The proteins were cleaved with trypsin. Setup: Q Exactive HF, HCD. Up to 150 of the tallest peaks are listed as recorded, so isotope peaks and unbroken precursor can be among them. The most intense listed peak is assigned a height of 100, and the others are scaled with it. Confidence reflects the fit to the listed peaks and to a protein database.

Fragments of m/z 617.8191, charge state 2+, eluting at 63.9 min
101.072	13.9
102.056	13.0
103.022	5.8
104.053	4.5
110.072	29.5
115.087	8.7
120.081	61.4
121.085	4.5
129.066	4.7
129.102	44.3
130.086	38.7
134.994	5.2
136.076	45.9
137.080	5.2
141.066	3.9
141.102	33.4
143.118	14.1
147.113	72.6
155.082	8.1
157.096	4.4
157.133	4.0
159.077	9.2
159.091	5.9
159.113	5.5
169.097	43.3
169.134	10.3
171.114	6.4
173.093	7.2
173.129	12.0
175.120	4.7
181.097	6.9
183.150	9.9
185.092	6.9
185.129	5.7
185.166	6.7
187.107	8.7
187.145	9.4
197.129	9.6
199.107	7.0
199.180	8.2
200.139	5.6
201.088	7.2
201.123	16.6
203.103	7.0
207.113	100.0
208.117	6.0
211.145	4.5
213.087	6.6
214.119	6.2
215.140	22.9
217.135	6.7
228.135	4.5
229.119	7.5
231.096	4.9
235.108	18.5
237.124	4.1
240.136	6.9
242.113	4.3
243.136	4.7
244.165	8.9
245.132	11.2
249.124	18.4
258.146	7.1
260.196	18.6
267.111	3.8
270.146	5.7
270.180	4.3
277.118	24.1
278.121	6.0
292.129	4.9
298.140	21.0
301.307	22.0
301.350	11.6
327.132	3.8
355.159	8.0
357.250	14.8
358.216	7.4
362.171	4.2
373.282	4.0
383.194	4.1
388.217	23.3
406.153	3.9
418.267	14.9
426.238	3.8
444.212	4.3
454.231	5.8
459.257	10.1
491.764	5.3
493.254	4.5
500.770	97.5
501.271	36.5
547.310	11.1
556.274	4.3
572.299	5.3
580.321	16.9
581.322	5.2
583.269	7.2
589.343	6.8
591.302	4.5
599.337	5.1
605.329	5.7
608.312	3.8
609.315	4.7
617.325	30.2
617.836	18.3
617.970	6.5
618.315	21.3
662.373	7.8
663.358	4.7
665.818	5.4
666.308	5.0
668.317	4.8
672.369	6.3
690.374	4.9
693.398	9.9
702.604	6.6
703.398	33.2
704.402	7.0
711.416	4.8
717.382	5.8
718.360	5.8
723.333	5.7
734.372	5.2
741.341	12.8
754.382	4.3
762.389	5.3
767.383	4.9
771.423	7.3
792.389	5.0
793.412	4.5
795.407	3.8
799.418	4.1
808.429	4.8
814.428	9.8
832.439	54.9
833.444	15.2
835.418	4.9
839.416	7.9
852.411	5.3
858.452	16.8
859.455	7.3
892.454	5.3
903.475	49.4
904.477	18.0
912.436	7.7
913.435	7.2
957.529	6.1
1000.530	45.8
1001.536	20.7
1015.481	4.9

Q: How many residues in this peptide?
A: Number of residues: 12.

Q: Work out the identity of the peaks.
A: a2 (207.113), y10++ (500.770), y1 (147.113), imm(F) (120.081), y8 (832.439), y9 (903.475), y10 (1000.530), y1-H2O (129.102), int. PA (169.097), y1-NH3 (130.086), y10++ 13C (501.271), int. PA-CO (141.102), y7 (703.398), int. PAE (298.140), y10 13C (1001.536), y2 (260.196), b2 (235.108), y9 13C (904.477), int. VE-CO (201.123), y8 13C (833.444), y4 (418.267), imm(E) (102.056), y5 (547.310), y8-H2O (814.428), int. SA (159.077), int. PAEG (355.159), int. VE (229.119), int. AE (201.088), int. PAEGVE (583.269), int. AE-CO (173.093), y7 13C (704.402), a2 13C (208.117), int. PAEGV (454.231), int. AI (185.129), y10-H2O++ (491.764), imm(F) 13C (121.085), int. GV (157.096), int. AI-CO (157.133), int. SA-H2O (141.066)

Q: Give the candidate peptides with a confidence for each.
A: {"SFPAEGVESAIK": "99%"}

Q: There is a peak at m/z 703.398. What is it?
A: m/z 703.398 is y7: the last 7 residues (GVESAIK), charge 1+.

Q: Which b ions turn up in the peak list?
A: b2.

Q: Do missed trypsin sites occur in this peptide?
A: It has none.

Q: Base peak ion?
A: m/z 207.113 is assigned as a2, that is, the first 2 residues (SF), charge 1+, minus CO.